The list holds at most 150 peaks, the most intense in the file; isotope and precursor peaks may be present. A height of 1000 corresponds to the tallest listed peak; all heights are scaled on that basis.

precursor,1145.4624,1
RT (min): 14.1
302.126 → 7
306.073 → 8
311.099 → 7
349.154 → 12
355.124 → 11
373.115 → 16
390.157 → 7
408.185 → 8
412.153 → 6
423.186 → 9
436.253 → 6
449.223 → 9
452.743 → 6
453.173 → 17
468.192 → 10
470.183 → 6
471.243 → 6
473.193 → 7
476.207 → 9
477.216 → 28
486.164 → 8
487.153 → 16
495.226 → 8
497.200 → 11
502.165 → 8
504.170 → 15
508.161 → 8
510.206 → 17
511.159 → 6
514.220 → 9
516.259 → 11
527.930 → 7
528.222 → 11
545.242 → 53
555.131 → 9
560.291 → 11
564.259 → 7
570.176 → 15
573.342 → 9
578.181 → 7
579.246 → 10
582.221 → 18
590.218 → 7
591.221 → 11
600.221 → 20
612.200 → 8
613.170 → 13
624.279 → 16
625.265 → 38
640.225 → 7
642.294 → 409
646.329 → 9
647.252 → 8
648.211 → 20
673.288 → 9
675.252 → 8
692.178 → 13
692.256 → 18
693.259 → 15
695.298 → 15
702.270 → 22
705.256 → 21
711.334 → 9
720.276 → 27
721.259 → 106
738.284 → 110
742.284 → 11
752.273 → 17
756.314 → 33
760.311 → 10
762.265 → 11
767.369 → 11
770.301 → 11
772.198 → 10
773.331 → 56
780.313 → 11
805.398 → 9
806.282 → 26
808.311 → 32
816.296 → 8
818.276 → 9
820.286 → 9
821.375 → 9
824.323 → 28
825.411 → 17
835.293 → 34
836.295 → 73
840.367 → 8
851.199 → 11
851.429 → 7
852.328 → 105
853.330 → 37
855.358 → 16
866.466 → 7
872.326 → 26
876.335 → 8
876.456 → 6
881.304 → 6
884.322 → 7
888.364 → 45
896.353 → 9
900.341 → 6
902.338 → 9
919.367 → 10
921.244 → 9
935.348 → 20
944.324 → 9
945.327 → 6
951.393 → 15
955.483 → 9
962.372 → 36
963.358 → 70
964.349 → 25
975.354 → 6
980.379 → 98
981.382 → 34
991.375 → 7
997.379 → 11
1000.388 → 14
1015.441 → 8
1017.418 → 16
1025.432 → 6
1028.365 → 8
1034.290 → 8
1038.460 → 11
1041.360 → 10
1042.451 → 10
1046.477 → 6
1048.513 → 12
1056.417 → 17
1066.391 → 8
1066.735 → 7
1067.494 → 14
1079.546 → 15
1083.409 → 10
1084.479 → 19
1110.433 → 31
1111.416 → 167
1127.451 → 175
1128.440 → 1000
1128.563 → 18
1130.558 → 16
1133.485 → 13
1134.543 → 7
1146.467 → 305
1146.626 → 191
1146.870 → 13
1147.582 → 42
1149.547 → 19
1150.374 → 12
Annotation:
408.185	y(3) +NQF
545.242	y(4) +H
642.294	y(5) +P
773.331	y(6) +M
888.364	y(7) +D
1017.418	y(8) +E
504.170	b(4)
738.284	b(6) +PH
852.328	b(7) +N
980.379	b(8) +Q
528.222	y(4)-NH3
625.265	y(5)-NH3
756.314	y(6)-NH3
1000.388	y(8)-NH3
486.164	b(4)-H2O
487.153	b(4)-NH3
720.276	b(6)-H2O
721.259	b(6)-NH3
835.293	b(7)-NH3
962.372	b(8)-H2O
963.358	b(8)-NH3
824.323	a(7)
1127.451	p-H2O
1128.440	p-NH3
349.154	internal PHN
477.216	internal PHNQ
853.330	b(7) isotope
964.349	b(8)-NH3 isotope
981.382	b(8) isotope
Call: QEDMPHNQF 99%
Modified residues: none; Matched intensity: 56%; Backbone bonds with an ion: 8 of 8; Source protein: Lysosomal-associated transmembrane protein 5 (LAPTM5, Q13571); Location: 176-184; Neutral mass: 1144.455 Da; Stretches of unproven order: none

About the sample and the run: organism=Homo sapiens. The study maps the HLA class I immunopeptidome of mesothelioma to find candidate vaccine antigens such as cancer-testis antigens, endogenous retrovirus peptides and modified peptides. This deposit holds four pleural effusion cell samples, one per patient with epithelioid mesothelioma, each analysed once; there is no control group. Sample details: material: pleural effusion cells; clinical group: epithelioid malignant pleural mesothelioma; extract: HLA class I peptides (W6/32 immunoprecipitation). Protease treatment was omitted before the peptides were measured. Spectrometer: Bruker Daltonics timsTOF series.